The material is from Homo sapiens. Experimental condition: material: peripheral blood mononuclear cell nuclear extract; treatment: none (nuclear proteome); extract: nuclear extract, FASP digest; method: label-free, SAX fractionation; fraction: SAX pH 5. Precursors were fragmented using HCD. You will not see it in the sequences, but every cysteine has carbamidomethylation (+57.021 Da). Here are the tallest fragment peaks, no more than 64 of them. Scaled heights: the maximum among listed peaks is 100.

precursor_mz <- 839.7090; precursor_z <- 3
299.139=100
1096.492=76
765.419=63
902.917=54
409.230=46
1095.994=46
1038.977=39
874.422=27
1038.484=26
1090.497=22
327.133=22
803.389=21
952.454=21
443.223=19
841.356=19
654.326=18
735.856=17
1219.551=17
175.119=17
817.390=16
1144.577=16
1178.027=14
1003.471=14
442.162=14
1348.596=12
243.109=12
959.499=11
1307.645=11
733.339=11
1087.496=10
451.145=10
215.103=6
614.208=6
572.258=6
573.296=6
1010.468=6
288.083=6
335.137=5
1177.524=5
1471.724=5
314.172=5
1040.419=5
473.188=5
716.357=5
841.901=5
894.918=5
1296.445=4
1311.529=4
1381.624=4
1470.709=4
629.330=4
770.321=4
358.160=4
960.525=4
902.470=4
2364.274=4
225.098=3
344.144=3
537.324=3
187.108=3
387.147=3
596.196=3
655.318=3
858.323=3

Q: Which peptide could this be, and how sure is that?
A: {"YYDGDVGNYYYGQGHPMKPHR": "99%"}

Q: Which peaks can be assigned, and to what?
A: 175.119 y1, 187.108 internal-DV-CO, 215.103 internal-DV, 243.109 internal-GQG, 288.083 internal-DGD, 299.139 a2, 327.133 b2, 335.137 internal-GNY, 409.230 y3, 442.162 b3, 451.145 internal-YDGD, 537.324 y4, 596.196 b5-H2O, 614.208 b5, 654.326 y11 2+, 735.856 y12 2+, 765.419 y6, 817.390 y13 2+, 902.470 y7, 902.917 y15 2+, 952.454 y16 2+, 959.499 y8, 1038.484 y18 2+, 1038.977 y18 2+ isotope, 1095.994 y19 2+, 1096.492 y19 2+ isotope, 1144.577 y10, 1177.524 y20 2+, 1178.027 y20 2+ isotope, 1307.645 y11, 1470.709 y12, 1471.724 y12 isotope

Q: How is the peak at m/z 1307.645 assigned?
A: Identity of m/z 1307.645: y11 - the last 11 residues (YGQGHPMKPHR), charge 1+.

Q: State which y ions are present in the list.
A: y1, y3, y4, y6, y7, y8, y10, y11, y12, y13, y15, y16, y18, y19 and y20.

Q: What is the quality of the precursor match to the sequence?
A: The calculated m/z comes out at 839.7062, for an error of +3.3 ppm.

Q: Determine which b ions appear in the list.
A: b2, b3 and b5.